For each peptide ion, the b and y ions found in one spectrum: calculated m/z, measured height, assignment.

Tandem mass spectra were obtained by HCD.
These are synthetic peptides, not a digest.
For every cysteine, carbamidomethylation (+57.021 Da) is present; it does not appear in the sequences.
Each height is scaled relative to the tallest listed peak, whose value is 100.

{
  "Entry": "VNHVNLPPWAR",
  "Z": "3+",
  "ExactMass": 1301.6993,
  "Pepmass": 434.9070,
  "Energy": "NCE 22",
  "mz": [175.119, 214.119, 246.156, 265.148, 282.648, 313.674, 339.190, 351.178, 370.216, 387.716, 432.235, 450.246, 529.283, 529.288, 545.301, 564.289, 602.323, 626.341, 677.373, 774.426],
  "intensity": [2, 1, 2, 6, 5, 87, 7, 4, 1, 11, 9, 4, 100, 100, 2, 27, 2, 46, 67, 1],
  "label": ["y1", "b2", "y2", "y4++", "b5++", "y5++", "b6++", "b3", "y6++", "b7++", "y3", "b4", "b9++", "y4", "y9++", "b5", "y10++", "y5", "b6", "b7"]
}

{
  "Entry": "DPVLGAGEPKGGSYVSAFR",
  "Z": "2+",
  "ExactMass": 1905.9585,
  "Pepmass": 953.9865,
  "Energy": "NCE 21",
  "mz": [175.119, 312.155, 425.239, 482.261, 553.298, 713.360, 739.362, 741.870, 798.412, 847.947, 886.442, 896.473, 943.463, 1168.611, 1297.654, 1354.675, 1425.712, 1482.734],
  "intensity": [2, 7, 4, 3, 7, 3, 17, 8, 8, 6, 2, 100, 6, 23, 3, 5, 2, 7],
  "label": ["y1", "b3", "b4", "b5", "b6", "y14++", "b8", "y15++", "y16++", "y17++", "y8", "y18++", "y9", "y11", "y12", "y13", "y14", "y15"]
}

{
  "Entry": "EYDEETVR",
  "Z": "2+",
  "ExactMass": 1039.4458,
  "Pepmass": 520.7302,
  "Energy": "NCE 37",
  "mz": [175.119, 274.187, 293.113, 375.235, 408.140, 504.278, 633.320, 748.347, 911.411],
  "intensity": [51, 22, 2, 61, 1, 76, 63, 100, 8],
  "label": ["y1", "y2", "b2", "y3", "b3", "y4", "y5", "y6", "y7"]
}

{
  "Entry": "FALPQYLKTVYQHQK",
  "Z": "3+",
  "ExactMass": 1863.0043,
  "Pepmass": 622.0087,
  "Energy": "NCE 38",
  "mz": [147.113, 219.113, 275.171, 332.197, 412.230, 516.285, 540.289, 654.359, 703.352, 718.388, 766.915, 802.421, 903.468, 1031.563, 1144.647, 1307.711],
  "intensity": [11, 100, 11, 5, 30, 4, 9, 7, 25, 7, 30, 10, 27, 12, 15, 13],
  "label": ["y1", "b2", "y2", "b3", "y3", "y8++", "y4", "y10++", "y5", "y11++", "y12++", "y6", "y7", "y8", "y9", "y10"]
}

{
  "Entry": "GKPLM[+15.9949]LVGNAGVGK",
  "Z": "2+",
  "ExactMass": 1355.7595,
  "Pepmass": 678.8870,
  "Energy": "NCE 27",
  "mz": [147.113, 186.124, 204.134, 283.176, 303.203, 360.224, 396.261, 431.261, 481.260, 527.789, 537.802, 543.296, 545.304, 577.324, 586.329, 602.326, 650.376, 656.380, 701.394, 755.448, 814.478, 926.513, 961.514, 997.550, 1054.571, 1074.598, 1153.640, 1171.650, 1210.661],
  "intensity": [4, 13, 13, 1, 2, 3, 2, 2, 2, 1, 2, 2, 3, 2, 100, 19, 1, 2, 11, 3, 12, 1, 11, 1, 3, 2, 5, 17, 1],
  "label": ["y1", "b2", "y2", "b3", "y3", "y4", "b4", "y5", "y10++", "b11++", "y11++", "b5", "y6", "b12++", "y12++", "y7", "y13++", "b6", "y8", "b7", "y9", "b9", "y10", "b10", "b11", "y11", "b12", "y12", "b13"]
}

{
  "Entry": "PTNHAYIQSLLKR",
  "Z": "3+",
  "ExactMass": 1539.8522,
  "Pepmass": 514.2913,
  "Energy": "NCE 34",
  "mz": [175.119, 199.108, 208.653, 225.608, 261.127, 265.195, 303.214, 308.711, 313.151, 342.659, 372.740, 399.201, 416.298, 429.282, 450.210, 463.230, 506.746, 510.814, 521.247, 529.382, 546.332, 614.862, 616.414, 671.883, 684.310, 722.407, 744.473, 797.394, 857.557, 925.453, 1012.485, 1020.620, 1091.657],
  "intensity": [37, 9, 2, 11, 30, 5, 16, 13, 5, 42, 6, 11, 42, 6, 16, 13, 6, 5, 42, 27, 10, 18, 100, 12, 54, 17, 59, 23, 15, 2, 3, 13, 8],
  "label": ["y1", "b2", "y3++", "b4++", "b5++", "y4++", "y2", "y5++", "b3", "b6++", "y6++", "b7++", "y3", "y7++", "b4", "b8++", "b9++", "y8++", "b5", "y4", "y9++", "y10++", "y5", "y11++", "b6", "y12++", "y6", "b7", "y7", "b8", "b9", "y8", "y9"]
}

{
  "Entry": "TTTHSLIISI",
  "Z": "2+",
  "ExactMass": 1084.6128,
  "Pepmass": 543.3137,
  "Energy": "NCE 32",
  "mz": [110.071, 132.102, 203.103, 219.134, 321.166, 332.218, 377.708, 434.250, 441.209, 477.766, 528.241, 641.325, 754.409, 867.493, 954.525],
  "intensity": [3, 40, 2, 100, 1, 4, 2, 1, 9, 2, 23, 61, 84, 18, 4],
  "label": ["immonium H", "y1", "b2", "y2", "b6++", "y3", "b7++", "b8++", "b4", "b9++", "b5", "b6", "b7", "b8", "b9"]
}

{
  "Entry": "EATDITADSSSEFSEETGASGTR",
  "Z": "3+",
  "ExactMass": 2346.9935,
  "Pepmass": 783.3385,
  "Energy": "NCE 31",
  "mz": [175.119, 201.087, 333.188, 417.162, 420.220, 491.257, 548.279, 649.326, 778.369, 817.357, 904.389, 907.412, 994.444, 1141.512, 1270.555],
  "intensity": [21, 26, 12, 41, 50, 22, 86, 100, 76, 12, 9, 44, 85, 42, 10],
  "label": ["y1", "b2", "y3", "b4", "y4", "y5", "y6", "y7", "y8", "b8", "b9", "y9", "y10", "y11", "y12"]
}